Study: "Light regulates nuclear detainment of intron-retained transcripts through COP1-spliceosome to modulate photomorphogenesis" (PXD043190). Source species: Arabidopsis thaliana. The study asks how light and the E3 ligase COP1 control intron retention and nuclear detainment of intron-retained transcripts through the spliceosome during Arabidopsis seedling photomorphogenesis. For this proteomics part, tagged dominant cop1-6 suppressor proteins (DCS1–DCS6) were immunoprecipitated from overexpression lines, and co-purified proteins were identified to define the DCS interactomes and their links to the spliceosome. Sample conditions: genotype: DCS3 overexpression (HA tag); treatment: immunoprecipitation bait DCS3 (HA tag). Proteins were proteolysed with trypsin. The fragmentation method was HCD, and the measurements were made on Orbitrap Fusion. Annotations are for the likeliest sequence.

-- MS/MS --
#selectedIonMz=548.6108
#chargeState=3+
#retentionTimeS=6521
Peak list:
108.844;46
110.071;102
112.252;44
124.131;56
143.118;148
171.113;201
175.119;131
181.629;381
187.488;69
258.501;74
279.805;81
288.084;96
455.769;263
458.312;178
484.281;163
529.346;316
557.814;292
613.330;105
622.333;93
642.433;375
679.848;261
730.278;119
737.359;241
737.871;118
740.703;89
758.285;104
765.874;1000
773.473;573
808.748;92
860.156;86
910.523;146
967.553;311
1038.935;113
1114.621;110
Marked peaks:
175.119  y1 +R
458.312  y4 +GIL
529.346  y5 +A
642.433  y6 +L
773.473  y7 +M
910.523  y8 +H
455.769  y8++
967.553  y9 +G
484.281  y9++
1114.621  y10 +F
557.814  y10++
622.333  y11++ +E
679.848  y12++ +D
737.359  y13++ +D
765.874  y14++ +G
171.113  b2 +LG
613.330  y11-H2O++
143.118  a2
288.084  int GDD
110.071  H immonium
Possible sequences:
1) LGDDEFGHMLAGILR (confidence 99%)
Theoretical neutral mass: 1642.8137 Da; Precursor error: -1.9 ppm; Bond coverage: 12 of 14; Observed mass: 1642.811 Da; Order not shown by the fragments: G12-L14